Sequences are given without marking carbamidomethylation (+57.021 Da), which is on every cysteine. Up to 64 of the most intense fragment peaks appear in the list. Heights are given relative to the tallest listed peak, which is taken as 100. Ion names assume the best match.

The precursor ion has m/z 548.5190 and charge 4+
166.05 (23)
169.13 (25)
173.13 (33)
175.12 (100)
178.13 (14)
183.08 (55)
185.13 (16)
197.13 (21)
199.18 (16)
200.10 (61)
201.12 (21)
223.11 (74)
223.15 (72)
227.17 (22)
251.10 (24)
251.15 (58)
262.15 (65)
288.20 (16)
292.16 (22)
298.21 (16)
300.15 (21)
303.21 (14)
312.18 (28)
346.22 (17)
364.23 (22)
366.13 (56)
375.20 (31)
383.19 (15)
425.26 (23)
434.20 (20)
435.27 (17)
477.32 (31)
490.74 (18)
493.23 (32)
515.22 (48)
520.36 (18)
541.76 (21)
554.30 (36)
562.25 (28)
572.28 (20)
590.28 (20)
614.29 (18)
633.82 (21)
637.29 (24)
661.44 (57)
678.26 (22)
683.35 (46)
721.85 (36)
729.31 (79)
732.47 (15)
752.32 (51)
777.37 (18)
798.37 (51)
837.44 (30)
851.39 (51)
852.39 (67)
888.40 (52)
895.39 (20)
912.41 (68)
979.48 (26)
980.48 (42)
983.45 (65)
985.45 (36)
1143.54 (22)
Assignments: 175.12 (y1+), 303.21 (y2+), 837.44 (y6+), 633.82 (y11++), 683.35 (y12++), 515.22 (b4+), 614.29 (b5+), 729.31 (b6+)
Potential peptides:
* RNDEVDPVAASAEYELEKR (highly likely, 90%)
Modified residues: none; Calculated mass: 2190.0553 Da; Explained intensity: 16%; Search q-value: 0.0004; Observed mass: 2190.047 Da; Order taken from the database: R1-E4, A9-E13, Y14-E17

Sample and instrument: Species listed for the study: Homo sapiens and Doryteuthis pealeii. The digest was prepared with trypsin. The spectra come from Orbitrap Exploris 480, and fragmentation was by HCD.